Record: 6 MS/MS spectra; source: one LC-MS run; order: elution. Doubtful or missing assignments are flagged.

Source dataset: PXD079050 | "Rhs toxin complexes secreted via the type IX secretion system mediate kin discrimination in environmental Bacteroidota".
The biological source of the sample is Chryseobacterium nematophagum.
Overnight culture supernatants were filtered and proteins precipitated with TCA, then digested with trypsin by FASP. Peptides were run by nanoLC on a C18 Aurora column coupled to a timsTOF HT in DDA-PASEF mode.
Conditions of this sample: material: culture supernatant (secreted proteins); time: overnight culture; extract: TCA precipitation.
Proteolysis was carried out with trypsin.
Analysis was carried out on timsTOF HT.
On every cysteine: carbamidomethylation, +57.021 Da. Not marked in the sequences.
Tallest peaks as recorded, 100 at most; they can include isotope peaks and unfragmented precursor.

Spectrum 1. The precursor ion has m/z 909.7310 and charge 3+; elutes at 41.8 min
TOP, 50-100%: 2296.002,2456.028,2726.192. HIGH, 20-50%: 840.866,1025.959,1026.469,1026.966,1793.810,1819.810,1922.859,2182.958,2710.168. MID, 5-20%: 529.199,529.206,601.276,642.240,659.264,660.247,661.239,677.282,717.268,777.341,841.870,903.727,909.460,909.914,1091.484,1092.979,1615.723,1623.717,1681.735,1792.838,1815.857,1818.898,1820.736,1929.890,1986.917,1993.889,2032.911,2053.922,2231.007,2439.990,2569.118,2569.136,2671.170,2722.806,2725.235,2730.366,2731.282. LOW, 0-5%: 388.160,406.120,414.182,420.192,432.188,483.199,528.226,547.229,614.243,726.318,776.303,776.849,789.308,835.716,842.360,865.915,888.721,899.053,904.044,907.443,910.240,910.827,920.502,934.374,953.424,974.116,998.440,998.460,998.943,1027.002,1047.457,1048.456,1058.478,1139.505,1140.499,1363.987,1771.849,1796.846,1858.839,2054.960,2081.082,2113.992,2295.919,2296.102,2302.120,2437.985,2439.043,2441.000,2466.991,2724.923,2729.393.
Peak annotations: y(12)++ at 726.318 | y(13)++ +T at 776.849 | y(14)+ +A at 1623.717 | y(15)++ +G at 840.866 | y(16)+ +I at 1793.810 | y(17)+ +E at 1922.859 | y(18)+ +A at 1993.889 | y(19)++ +G at 1025.959 | y(20)++ +M at 1091.484 | y(21)+ +N at 2296.002 | y(22)+ +C at 2456.028 | y(23)+ +I at 2569.118 | b(4)+ at 432.188 | b(6)+ +NM at 677.282 | b(9)+ +GAE at 934.374 | b(10)+ +I at 1047.457 | y(6)-H2O+ at 777.341 | y(17)-NH3++ at 953.424 | y(18)-CH4SO+ at 1929.890 | y(19)-CH4SO+ at 1986.917 | y(19)-H2O+ at 2032.911 | y(21)-H2O++ at 1139.505 | y(22)-H2O+ at 2437.985 | y(22)-NH3+ at 2439.043 | b(4)-H2O+ at 414.182 | b(5)-H2O+ at 528.226 | b(5)-NH3+ at 529.206 | b(6)-H2O+ at 659.264 | b(6)-NH3+ at 660.247 | b(7)-NH3+ at 717.268 | precursor-H2O+++ at 903.727 | precursor-NH3+++ at 904.044 | int CNM at 406.120 | y(19)++ isotope at 1026.469 | y(19)++ 2nd isotope at 1026.966 | b(10)+ isotope at 1048.456
Candidate sequences: {"GTICNMGAEIGATTSTFGYDDSM[+15.9949]RR": "99%"}
Error: -0.8 ppm
Explained intensity: 53%
Bond coverage: 12 of 24
Observed mass: 2726.171 Da

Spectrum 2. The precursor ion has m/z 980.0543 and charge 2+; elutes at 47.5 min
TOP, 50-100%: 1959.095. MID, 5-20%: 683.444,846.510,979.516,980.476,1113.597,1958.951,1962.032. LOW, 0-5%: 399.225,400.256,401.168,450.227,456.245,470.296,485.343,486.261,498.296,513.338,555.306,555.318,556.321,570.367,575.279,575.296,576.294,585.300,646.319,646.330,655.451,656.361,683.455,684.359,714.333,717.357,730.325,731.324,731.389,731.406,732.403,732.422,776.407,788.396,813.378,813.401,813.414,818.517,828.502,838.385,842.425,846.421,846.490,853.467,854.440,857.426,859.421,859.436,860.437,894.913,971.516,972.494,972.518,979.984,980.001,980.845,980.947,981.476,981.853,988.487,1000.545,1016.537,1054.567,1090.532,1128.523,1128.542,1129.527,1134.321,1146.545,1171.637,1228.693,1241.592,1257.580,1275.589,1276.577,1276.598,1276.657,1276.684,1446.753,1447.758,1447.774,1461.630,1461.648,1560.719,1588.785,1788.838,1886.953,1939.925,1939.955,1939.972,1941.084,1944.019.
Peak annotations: y(4)+ at 450.227 | y(7)+ +PLA at 731.406 | y(10)+ +AVD at 1016.537 | y(11)+ +P at 1113.597 | y(12)+ +Y at 1276.657 | y(14)+ +GI at 1446.753 | b(4)+ at 400.256 | b(5)+ +L at 513.338 | b(6)+ +G at 570.367 | b(7)+ +I at 683.444 | b(8)+ +Y at 846.510 | b(12)+ at 1228.693 | b(8)-H2O+ at 828.502 | a(5)+ at 485.343 | a(7)+ at 655.451 | a(8)+ at 818.517 | precursor+ at 1959.095 | y(7)+ isotope at 732.403 | y(14)+ isotope at 1447.758
Candidate sequences: {"KIASLGIYPAVDPLASTSR": "60%", "something else": "40%"}
Observed mass: 1958.094 Da

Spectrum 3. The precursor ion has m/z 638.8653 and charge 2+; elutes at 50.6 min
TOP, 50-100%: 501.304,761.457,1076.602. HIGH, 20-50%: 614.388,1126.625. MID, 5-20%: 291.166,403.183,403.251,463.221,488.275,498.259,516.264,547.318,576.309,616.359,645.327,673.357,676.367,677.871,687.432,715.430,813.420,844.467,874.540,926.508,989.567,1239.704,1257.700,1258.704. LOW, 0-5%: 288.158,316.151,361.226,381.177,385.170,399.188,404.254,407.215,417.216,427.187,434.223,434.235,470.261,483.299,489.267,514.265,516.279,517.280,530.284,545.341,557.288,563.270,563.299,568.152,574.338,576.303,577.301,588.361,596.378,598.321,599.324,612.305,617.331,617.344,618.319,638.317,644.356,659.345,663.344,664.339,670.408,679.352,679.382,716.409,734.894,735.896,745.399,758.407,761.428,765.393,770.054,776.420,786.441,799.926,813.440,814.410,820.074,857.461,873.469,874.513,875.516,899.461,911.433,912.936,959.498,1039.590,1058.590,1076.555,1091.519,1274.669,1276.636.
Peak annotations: y(3)+ +SGK at 291.166 | y(5)+ +PI at 501.304 | y(6)+ +L at 614.388 | y(7)+ +F at 761.457 | y(8)+ +L at 874.540 | y(9)+ +D at 989.567 | y(10)+ +S at 1076.602 | b(3)+ +TVS at 288.158 | b(4)+ +D at 403.183 | b(5)+ +L at 516.264 | b(7)+ +FL at 776.420 | b(8)+ +P at 873.469 | y(6)-H2O+ at 596.378 | y(10)-H2O+ at 1058.590 | b(4)-H2O+ at 385.170 | b(5)-H2O+ at 498.259 | b(6)-H2O+ at 645.327 | b(7)-H2O+ at 758.407 | a(5)+ at 488.275 | int SDL at 316.151 | int SDLF at 463.221
Candidate sequences: {"TVSDLFLPISGK": "99%"}
Error: +6.7 ppm
Explained intensity: 56%
Bond coverage: 8 of 11
Protein: Glycine cleavage system H protein (gcvH, A0A3M7TC47)
Residues: 64-75
Observed mass: 1275.716 Da

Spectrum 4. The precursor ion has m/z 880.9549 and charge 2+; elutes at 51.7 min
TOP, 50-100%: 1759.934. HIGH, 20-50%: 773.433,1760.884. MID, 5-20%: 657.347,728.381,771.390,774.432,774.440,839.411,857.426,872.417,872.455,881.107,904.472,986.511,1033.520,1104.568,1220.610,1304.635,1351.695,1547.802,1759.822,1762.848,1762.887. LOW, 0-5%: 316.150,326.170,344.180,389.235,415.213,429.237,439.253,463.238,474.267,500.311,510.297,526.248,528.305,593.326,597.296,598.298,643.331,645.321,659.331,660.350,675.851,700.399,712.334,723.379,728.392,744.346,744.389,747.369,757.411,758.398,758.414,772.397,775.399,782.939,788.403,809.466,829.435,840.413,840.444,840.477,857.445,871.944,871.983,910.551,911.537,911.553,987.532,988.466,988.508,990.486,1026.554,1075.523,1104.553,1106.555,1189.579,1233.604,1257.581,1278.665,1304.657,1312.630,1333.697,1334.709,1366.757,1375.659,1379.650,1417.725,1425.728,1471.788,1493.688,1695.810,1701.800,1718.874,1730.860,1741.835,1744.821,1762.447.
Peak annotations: y(7)+ at 773.433 | y(8)+ +M at 904.472 | y(9)+ +E at 1033.520 | y(10)+ +A at 1104.553 | y(11)+ +E at 1233.604 | y(12)+ +A at 1304.635 | y(13)+ +L at 1417.725 | b(3)+ +EIT at 344.180 | b(5)+ +LA at 528.305 | b(6)+ +E at 657.347 | b(7)+ +A at 728.381 | b(8)+ +E at 857.426 | b(9)+ +M at 988.466 | y(8)-CH4SO+ at 840.477 | b(3)-H2O+ at 326.170 | b(4)-H2O+ at 439.253 | b(5)-H2O+ at 510.297 | b(8)-H2O+ at 839.411 | a(5)+ at 500.311 | a(8)+ at 829.435 | precursor-H2O++ at 871.944 | precursor+ at 1760.884 | y(7)+ isotope at 774.432 | y(7)+ isotope at 774.440 | b(8)-H2O+ isotope at 840.413
Candidate sequences: {"EITLAEAEMPGLM[+15.9949]AIR": "90%"}
Error: +5.9 ppm
Explained intensity: 31%
Bond coverage: 7 of 15
Protein: Adenosylhomocysteinase (ahcY, A0A3M7TG64)
Residues: 24-39
Observed mass: 1759.895 Da
Apparently also in the isolation window: IGTLWMAAQQWQQAK, 2+, precursor 880.45. Ions: y(4)+ at 474.267 | y(5)+ at 660.350 | y(6)+ at 788.403 | y(10)+ at 1189.579 | y(11)+ at 1375.659

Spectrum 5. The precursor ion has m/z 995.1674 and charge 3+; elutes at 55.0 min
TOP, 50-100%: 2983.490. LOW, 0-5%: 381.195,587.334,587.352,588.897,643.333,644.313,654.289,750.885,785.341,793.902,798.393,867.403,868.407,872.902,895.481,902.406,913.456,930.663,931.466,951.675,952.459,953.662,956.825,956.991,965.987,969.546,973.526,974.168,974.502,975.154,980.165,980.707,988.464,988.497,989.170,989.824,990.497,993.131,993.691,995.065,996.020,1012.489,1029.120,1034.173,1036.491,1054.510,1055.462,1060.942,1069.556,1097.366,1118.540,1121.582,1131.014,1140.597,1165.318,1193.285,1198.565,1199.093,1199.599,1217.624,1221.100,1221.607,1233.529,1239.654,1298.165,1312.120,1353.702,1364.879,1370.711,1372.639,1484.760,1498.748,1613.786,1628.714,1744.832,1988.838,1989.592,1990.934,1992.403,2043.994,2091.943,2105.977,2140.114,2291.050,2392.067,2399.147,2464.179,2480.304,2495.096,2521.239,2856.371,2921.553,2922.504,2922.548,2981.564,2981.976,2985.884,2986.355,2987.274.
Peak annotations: y(5)+ at 587.334 | y(9)+ at 1140.597 | y(10)+ +V at 1239.654 | y(11)+ +M at 1370.711 | y(12)+ +N at 1484.760 | b(15)+ at 1613.786 | b(16)+ +M at 1744.832 | b(16)++ at 872.902 | b(18)+ +VF at 1990.934 | b(19)+ +D at 2105.977 | b(21)++ +KY at 1199.093 | b(23)++ +PE at 1312.120 | y(11)-NH3+ at 1353.702 | b(12)-CH4SO+ at 1221.607 | b(15)-H2O++ at 798.393 | b(17)-H2O++ at 913.456 | precursor-H2O+++ at 989.170 | precursor+ at 2983.490 | b(21)++ isotope at 1199.599
Candidate sequences: {"KPLNM[+15.9949]ILDDGGDLTNMVFDKYPELTK": "50%", "KPLNMILDDGGDLTNM[+15.9949]VFDKYPELTK": "5%", "something else": "45%"}
Observed mass: 2982.480 Da

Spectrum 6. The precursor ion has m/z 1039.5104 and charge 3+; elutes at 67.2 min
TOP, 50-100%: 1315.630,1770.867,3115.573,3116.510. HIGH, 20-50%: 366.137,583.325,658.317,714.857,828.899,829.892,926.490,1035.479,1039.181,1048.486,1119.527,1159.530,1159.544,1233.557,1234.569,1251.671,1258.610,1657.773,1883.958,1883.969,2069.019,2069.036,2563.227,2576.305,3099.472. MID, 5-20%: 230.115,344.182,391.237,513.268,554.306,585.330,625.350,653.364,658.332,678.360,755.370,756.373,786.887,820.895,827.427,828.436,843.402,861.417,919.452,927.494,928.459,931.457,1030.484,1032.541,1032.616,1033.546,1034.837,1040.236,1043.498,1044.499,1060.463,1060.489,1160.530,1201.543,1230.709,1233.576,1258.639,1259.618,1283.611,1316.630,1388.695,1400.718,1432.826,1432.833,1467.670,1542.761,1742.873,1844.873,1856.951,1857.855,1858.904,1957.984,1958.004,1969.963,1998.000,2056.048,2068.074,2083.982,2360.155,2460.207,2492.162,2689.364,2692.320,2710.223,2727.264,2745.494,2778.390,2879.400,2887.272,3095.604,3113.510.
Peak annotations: y(3)+ +MLK at 391.237 | y(4)+ +Y at 554.306 | y(5)+ +A at 625.350 | y(7)+ +YM at 919.452 | y(8)+ +E at 1048.486 | y(9)+ +A at 1119.527 | y(10)+ +N at 1233.557 | y(16)+ at 1858.904 | y(17)+ +V at 1957.984 | b(9)+ at 1060.463 | b(10)+ +V at 1159.544 | b(11)+ +V at 1258.610 | b(12)+ +G at 1315.630 | b(12)++ at 658.317 | b(13)++ +I at 714.857 | b(14)+ +N at 1542.761 | b(15)+ +D at 1657.773 | b(16)+ +L at 1770.867 | b(17)+ +I at 1883.958 | b(18)+ +N at 1998.000 | b(19)+ +A at 2069.036 | b(22)+ +EYM at 2492.162 | b(23)+ +A at 2563.227 | y(8)-H2O+ at 1030.484 | b(15)-NH3++ at 820.895 | a(16)+ at 1742.873 | precursor+ at 3116.510 | y(10)+ isotope at 1234.569 | b(11)+ isotope at 1259.618 | b(12)+ isotope at 1316.630
Candidate sequences: {"AMTERDNIEVVGINDLINAEYMAYMLK": "99%"}
Error: +2.1 ppm
Explained intensity: 43%
Bond coverage: 15 of 26
Protein: Glyceraldehyde-3-phosphate dehydrogenase (gap, A0A3M7L5I1)
Residues: 21-47
Observed mass: 3115.509 Da